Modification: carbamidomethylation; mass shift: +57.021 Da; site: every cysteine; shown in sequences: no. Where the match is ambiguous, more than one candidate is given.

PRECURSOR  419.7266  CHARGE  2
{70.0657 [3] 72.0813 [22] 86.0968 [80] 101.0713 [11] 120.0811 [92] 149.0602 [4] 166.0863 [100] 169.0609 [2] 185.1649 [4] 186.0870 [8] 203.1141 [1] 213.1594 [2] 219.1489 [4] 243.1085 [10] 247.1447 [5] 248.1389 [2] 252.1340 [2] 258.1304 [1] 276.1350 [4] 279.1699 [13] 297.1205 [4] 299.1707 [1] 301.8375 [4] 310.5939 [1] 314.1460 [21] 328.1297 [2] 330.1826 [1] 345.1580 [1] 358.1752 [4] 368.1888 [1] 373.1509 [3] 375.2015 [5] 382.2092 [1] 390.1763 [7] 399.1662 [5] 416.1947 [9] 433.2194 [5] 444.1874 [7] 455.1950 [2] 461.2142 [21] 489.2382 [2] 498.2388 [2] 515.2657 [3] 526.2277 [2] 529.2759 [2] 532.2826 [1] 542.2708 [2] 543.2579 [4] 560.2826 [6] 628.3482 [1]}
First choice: ANQFVLF (prob. 95%)
Modified residues: none; Calculated mass: 837.4385 Da; Error: +0.2 ppm; Explained intensity: 88%; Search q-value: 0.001; Species: Sordaria macrospora; Observed mass: 837.439 Da
Peak labels:
  72.0813 imm. V
  86.0968 imm. L/I
  101.0713 imm. Q
  120.0811 imm. F
  166.0863 y1
  169.0609 b2-NH3
  185.1649 int(VL-CO)
  186.0870 b2
  213.1594 int(VL)
  219.1489 int(FV-CO)
  243.1085 int(NQ)
  247.1447 int(FV)
  248.1389 int(QF-CO)
  276.1350 int(QF)
  279.1699 y2
  297.1205 b3-NH3
  314.1460 b3
  375.2015 int(QFV)
  390.1763 int(NQF)
  433.2194 a4
  444.1874 b4-NH3
  461.2142 b4
  542.2708 b5-H2O
  543.2579 b5-NH3
  560.2826 b5

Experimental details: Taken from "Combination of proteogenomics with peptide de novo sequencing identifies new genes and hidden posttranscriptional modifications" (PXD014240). Biological source: Sordaria macrospora. Sample conditions: strain: R19027 (wild type); genotype: wild type; genome: PRJNA391581; material: mycelium; time: 7 days; medium: BMM liquid medium; method: trypsin digestion, pH 8. Cleaved with trypsin.